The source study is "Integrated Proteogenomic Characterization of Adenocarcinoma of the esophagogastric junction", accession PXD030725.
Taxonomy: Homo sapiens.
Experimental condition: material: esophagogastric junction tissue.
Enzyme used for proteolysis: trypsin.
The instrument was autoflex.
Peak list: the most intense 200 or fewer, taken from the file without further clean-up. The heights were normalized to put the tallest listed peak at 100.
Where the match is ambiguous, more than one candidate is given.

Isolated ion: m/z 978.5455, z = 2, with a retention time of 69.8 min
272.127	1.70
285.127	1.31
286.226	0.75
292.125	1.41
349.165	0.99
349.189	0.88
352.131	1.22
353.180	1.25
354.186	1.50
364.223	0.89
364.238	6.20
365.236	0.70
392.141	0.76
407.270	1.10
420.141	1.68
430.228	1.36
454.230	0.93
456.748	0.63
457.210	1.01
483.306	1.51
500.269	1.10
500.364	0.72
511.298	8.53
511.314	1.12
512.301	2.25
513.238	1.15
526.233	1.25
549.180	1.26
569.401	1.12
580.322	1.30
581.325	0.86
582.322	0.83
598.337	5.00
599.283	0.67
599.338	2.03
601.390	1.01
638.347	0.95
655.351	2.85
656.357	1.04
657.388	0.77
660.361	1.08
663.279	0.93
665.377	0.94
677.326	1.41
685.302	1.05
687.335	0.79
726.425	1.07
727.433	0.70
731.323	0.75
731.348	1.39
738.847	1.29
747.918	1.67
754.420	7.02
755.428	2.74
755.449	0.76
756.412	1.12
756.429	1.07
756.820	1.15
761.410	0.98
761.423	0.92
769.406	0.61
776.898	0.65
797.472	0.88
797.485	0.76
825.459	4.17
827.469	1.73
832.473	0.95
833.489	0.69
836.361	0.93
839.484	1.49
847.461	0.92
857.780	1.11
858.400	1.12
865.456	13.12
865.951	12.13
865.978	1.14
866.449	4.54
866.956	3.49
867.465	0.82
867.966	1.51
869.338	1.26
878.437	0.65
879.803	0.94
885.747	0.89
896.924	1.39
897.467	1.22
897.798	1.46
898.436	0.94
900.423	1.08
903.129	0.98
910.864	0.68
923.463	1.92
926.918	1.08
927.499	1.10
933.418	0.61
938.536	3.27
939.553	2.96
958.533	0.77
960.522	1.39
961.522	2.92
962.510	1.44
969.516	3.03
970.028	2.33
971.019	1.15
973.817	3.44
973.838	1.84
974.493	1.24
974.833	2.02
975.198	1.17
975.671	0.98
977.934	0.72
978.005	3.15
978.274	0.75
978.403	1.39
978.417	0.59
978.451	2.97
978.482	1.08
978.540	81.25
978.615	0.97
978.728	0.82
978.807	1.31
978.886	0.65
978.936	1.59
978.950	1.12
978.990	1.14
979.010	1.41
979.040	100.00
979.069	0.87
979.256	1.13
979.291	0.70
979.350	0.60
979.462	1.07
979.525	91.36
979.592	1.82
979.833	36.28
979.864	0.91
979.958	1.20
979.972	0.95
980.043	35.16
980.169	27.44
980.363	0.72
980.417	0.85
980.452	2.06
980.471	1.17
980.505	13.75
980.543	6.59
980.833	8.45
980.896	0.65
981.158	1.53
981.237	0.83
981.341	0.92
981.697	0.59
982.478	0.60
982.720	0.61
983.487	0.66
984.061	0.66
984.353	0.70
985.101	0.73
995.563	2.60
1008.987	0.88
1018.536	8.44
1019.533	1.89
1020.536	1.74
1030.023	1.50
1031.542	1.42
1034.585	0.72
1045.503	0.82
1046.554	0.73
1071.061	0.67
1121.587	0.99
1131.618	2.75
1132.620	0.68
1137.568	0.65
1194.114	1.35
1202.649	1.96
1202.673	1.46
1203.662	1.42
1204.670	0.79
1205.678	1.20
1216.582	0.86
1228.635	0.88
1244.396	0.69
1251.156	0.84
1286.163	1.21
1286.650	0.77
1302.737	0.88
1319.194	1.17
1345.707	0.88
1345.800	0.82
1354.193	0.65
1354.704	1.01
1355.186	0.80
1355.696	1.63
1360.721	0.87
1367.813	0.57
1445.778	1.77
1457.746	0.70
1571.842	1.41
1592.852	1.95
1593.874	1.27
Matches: {"LIHFSGVALGEAC(cam)TIVLR": "confident"}
Mods: carbamidomethylation on C13 | Molecular formula: C88H146N24O24S | Explained intensity: 29% | Organism: Homo sapiens | Precursor neutral mass: 1955.076 Da
Annotated peaks:
364.24,b3
483.31,a4
500.36,y4
511.30,b4
512.30,b4 isotope
580.32,b5-H2O
581.33,b5-H2O isotope
598.34,b5
599.34,b5 isotope
655.35,b6
656.36,b6 isotope
726.43,a7
727.43,a7 isotope
754.42,b7
755.43,b7 isotope
756.43,b7 2nd isotope
761.42,y6
797.47,a8
825.46,b8
832.47,y7
865.46,y16 2+
865.95,y16 2+ isotope
866.45,y16 2+ 2nd isotope
866.96,y16 2+ 3rd isotope
938.54,b9
961.52,y8
969.52,precursor-H2O 2+
978.54,precursor 2+
995.56,b10
1018.54,y9
1019.53,y9 isotope
1020.54,y9 2nd isotope
1131.62,y10
1132.62,y10 isotope
1202.65,y11
1203.66,y11 isotope
1204.67,y11 2nd isotope
1355.70,b13
1445.78,y14
1592.85,y15